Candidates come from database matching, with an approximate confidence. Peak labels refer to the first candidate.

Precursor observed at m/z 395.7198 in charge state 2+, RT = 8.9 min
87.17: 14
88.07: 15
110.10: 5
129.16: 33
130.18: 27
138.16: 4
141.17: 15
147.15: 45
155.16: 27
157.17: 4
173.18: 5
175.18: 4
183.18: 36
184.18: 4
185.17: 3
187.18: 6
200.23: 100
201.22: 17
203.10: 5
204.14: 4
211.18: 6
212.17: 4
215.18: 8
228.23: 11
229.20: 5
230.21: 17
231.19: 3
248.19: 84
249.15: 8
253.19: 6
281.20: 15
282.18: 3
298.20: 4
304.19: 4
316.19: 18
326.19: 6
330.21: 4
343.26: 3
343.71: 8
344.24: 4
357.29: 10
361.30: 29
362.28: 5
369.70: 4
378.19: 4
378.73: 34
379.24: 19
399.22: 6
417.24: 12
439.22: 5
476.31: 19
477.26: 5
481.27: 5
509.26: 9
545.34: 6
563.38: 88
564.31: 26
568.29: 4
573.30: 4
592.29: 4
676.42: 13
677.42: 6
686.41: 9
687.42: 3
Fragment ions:
m/z 147.15: y1 +K
m/z 248.19: y2 +T
m/z 361.30: y3 +I
m/z 476.31: y4 +D
m/z 563.38: y5 +S
m/z 676.42: y6 +L
m/z 228.23: b2 +NL
m/z 129.16: y1-18
m/z 230.21: y2-18
m/z 343.26: y3-18
m/z 344.24: y3-17
m/z 545.34: y5-18
m/z 211.18: b2-17
m/z 298.20: b3-17
m/z 87.17: a1
m/z 200.23: a2
m/z 362.28: y3 iso1
m/z 477.26: y4 iso1
m/z 564.31: y5 iso1
m/z 677.42: y6 iso1
Proposed peptide: NLSDITK
Match probability: 99%
Modifications: none
Molecular formula: C33H59N9O13
Calculated monoisotopic mass: 789.4232 Da
Share of listed intensity explained: 56%
Protein: LPPG domain containing protein (Nmar_0626, A9A393)
Position in protein: 120-126
Protein's organism: Nitrosopumilus maritimus
Precursor neutral mass: 789.425 Da
Residues whose order the peaks leave open: none

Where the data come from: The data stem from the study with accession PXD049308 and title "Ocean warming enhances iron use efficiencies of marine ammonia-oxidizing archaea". The sample analysed here came from Nitrosopumilus maritimus SCM1. Experimental condition: strain: SCM1; material: whole cells; medium: trace metal clean medium with 1 mM ammonia. Enzymatic digestion was performed using trypsin. Source instrument: Orbitrap Fusion. Fragment masses are of low resolution, good to about 0.5 m/z.